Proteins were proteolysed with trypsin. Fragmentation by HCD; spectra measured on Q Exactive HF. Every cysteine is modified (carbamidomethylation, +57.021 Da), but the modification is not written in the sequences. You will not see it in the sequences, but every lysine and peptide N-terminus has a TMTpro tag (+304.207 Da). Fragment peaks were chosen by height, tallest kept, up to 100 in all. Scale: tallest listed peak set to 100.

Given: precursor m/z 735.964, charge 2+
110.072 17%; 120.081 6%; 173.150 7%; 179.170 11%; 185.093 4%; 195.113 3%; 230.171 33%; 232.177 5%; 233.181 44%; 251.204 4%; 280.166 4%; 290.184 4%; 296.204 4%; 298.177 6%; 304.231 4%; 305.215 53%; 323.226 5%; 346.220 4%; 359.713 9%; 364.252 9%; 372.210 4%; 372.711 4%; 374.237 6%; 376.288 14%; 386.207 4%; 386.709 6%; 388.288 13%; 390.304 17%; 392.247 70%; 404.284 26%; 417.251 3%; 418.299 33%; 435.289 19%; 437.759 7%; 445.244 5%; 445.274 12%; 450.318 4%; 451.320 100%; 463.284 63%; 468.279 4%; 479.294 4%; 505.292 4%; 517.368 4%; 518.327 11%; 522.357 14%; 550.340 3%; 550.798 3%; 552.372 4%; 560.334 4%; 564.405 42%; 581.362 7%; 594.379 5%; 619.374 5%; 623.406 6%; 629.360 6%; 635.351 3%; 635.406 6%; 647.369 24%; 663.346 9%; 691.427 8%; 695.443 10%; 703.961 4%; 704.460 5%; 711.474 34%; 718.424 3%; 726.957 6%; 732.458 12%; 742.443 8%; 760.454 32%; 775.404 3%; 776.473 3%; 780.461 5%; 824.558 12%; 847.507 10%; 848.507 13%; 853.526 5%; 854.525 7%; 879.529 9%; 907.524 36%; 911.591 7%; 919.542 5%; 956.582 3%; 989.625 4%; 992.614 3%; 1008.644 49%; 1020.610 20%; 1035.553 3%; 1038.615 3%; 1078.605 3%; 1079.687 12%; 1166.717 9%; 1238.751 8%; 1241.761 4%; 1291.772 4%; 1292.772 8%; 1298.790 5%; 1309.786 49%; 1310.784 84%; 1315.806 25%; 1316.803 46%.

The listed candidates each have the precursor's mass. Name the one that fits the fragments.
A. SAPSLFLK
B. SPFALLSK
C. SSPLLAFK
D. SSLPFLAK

Choice A, SAPSLFLK.

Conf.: 0.99
Interpreted peaks:
120.081 imm. F
185.093 internal-PS
280.166 internal-PSL-H2O
298.177 internal-PSL
305.215 cleaved tag
364.252 a_1
392.247 b_1
435.289 a_2
445.244 internal-PSLF
445.274 b_2-H2O
451.320 y_1
463.284 b_2
560.334 b_3
564.405 y_2
619.374 a_4
629.360 b_4-H2O
647.369 b_4
711.474 y_3
726.957 precursor-H2O^2+
732.458 a_5
742.443 b_5-H2O
760.454 b_5
824.558 y_4
879.529 a_6
907.524 b_6
911.591 y_5
992.614 a_7
1008.644 y_6
1020.610 b_7
1079.687 y_7